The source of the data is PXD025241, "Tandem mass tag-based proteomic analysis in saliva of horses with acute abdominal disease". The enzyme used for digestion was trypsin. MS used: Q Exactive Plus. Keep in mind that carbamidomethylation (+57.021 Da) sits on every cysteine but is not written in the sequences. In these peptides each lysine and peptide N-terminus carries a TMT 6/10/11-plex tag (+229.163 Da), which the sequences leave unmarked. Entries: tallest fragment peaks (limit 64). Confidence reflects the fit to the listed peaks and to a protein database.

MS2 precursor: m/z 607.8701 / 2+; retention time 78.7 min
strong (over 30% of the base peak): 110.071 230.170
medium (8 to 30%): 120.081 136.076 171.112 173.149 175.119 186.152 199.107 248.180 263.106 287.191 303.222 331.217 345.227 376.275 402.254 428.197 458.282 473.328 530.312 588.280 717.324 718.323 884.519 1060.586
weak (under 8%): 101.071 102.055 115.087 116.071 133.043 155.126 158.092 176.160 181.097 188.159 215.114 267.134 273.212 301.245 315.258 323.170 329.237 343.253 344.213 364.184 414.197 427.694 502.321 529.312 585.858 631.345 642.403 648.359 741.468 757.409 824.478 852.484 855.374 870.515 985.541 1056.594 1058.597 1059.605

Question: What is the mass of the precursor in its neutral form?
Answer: It comes to 1213.726 Da, via (m/z − 1.00728) × 2.

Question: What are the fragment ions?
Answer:
tag ion: 230.170
b1: 331.217
y1: 175.119
y8: 884.519
a1: 303.222
y3: 345.227
imm(E): 102.055
b6: 870.515
b4: 642.403
b5: 741.468
b3: 529.312
y1-NH3: 158.092
y2-NH3: 215.114

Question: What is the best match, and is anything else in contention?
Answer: TPTLVEIGR (high)

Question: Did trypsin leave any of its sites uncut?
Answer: It has none.